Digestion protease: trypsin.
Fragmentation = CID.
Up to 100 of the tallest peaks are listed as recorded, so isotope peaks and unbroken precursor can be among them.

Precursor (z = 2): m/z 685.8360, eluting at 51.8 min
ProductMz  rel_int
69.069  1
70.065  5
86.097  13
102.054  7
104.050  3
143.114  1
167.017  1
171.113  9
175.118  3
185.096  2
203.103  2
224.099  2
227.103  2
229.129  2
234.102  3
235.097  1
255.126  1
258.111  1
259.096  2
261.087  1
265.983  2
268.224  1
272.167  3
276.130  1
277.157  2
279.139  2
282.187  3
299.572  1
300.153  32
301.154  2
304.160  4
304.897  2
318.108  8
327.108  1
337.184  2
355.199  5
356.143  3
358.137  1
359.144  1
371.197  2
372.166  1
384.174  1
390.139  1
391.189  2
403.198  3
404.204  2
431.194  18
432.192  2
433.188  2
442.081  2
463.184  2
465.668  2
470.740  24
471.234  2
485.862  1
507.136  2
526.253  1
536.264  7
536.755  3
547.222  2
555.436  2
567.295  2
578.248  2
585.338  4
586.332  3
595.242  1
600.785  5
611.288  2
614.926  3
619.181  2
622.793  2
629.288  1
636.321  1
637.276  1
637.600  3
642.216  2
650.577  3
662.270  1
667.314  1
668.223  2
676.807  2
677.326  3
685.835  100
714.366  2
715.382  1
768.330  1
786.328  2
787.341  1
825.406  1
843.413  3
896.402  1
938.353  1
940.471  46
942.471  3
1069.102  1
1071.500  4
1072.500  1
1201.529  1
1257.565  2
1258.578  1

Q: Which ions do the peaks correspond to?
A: 175.118 = y1+; 304.160 = y2+; 585.338 = y5+; 714.366 = y6+; 843.413 = y7+; 940.471 = y8+; 470.740 = y8++; 1071.500 = y9+; 536.264 = y9++; 600.785 = y10++; 1257.565 = y11+; 629.288 = y11++; 171.113 = b2+; 300.153 = b3+; 431.194 = b4+; 786.328 = b7+; 825.406 = y7-H2O+; 768.330 = b7-H2O+; 143.114 = a2+; 403.198 = a4+; 677.326 = parent-NH3++; 685.835 = parent++; 227.103 = int(PE); 261.087 = int(EM); 318.108 = int(GEM); 356.143 = int(PEE); 70.065 = P immonium; 86.097 = L/I immonium; 102.054 = E immonium; 104.050 = M immonium; 301.154 = b3+ isotope; 404.204 = a4+ isotope; 1072.500 = y9+ isotope; 1258.578 = y11+ isotope

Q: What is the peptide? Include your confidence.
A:
* IGEMPEEPLAER 0.99

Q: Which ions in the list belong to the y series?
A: y1, y2, y5, y6, y7, y8, y9, y10 and y11.

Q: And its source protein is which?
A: 2-ketoglutarate ferredoxin oxidoreductase subunit beta (porB, I3R4C0), residues 281 to 292.